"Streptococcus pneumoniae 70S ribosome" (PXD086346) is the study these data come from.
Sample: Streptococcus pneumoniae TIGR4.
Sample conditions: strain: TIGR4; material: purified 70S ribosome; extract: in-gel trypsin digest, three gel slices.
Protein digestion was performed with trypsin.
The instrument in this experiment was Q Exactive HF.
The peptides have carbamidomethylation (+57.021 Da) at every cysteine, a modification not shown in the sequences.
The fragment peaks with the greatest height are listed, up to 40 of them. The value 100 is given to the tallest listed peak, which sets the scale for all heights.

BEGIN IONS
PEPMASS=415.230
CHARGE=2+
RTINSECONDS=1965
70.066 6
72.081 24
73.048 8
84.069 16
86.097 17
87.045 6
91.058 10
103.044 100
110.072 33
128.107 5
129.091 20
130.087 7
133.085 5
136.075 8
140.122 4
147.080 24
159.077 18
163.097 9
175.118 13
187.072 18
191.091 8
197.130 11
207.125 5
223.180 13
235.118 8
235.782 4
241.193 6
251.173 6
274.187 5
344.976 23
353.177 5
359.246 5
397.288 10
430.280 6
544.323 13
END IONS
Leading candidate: DAVNAALR
ID confidence: 0.99
Formula: C34H60N12O12
Matched intensity: 25%
Cleavages seen: 5 of 7
From protein: Tryptophan synthase beta chain (trpB, Q97P32)
Position in protein: 172-179
Measured neutral mass: 828.445 Da
Explained peaks: y1 at 175.118; y3 at 359.246; y4 at 430.280; y5 at 544.323; b2 at 187.072; y4-NH3++ at 207.125; a2 at 159.077; imm(V) at 72.081; imm(L/I) at 86.097